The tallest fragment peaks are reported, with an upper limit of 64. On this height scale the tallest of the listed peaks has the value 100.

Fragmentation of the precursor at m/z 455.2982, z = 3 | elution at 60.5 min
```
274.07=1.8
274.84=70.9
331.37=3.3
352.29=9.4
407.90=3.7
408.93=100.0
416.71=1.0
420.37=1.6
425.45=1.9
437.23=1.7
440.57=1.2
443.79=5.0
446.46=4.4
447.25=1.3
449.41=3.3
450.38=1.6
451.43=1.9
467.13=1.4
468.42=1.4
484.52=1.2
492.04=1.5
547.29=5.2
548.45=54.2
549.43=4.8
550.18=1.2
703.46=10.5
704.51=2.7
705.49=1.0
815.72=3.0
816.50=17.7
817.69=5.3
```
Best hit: [TMTpro]-AVEVLPK[TMTpro]
Confidence: 0.35
Alternative assignments: [TMTpro]-GEVIIPK[TMTpro] (confidence 0.20)
Another sequence also explains some of the peaks.
Neutral mass: 1362.873 Da
Fragment annotation (best match): y(2) +PK[TMTpro] at 548.45; y(2)^2 at 274.84; y(3)^2 +L at 331.37; b(4) at 703.46; b(4)^2 at 352.29; b(5) +L at 816.50; b(5)^2 at 408.93; precursor-H2O^3 at 449.41; y(2) M+1 at 549.43; b(4) M+1 at 704.51; b(5) M+1 at 817.69

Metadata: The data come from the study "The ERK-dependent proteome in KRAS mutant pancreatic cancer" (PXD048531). The sample comes from Homo sapiens. Sample details: material: cultured cells; health: pancreatic ductal adenocarcinoma (KRAS mutant); extract: total peptides (global proteome); multiplexed conditions: SCH772984 1 uM vs vehicle (DMSO), 1 h and 24 h; fraction: 8. Digestion: trypsin. For these measurements the instrument was Orbitrap Fusion Lumos and fragmentation was done by CID. Low-resolution MS/MS; allow 0.5 m/z on fragment masses.